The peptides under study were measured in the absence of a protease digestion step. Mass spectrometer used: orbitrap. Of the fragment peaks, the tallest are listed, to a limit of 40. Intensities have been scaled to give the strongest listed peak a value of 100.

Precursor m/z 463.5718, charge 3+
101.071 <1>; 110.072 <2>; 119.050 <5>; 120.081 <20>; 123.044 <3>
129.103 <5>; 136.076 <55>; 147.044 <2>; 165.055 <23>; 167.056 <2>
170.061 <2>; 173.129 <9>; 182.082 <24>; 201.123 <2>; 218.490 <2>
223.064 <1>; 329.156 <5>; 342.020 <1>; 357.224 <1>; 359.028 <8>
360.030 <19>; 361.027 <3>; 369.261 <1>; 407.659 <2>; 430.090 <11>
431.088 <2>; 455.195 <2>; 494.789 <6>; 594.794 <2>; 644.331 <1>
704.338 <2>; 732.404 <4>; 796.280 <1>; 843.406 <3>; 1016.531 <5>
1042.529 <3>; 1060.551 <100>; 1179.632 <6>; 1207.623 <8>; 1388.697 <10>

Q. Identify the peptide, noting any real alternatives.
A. TVRLFDRGDFY
How sure: confident
Runners-up: none found

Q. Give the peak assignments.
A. {"b9": 1060.551, "imm. Y": 136.076, "y1": 182.082, "imm. F": 120.081, "precursor": 1388.697, "a2": 173.129, "b10": 1207.623, "a10": 1179.632, "y5^2+": 329.156, "b6": 732.404, "b2": 201.123, "y9^2+": 594.794, "y10^2+": 644.331, "b3": 357.224, "int(VRL)": 369.261}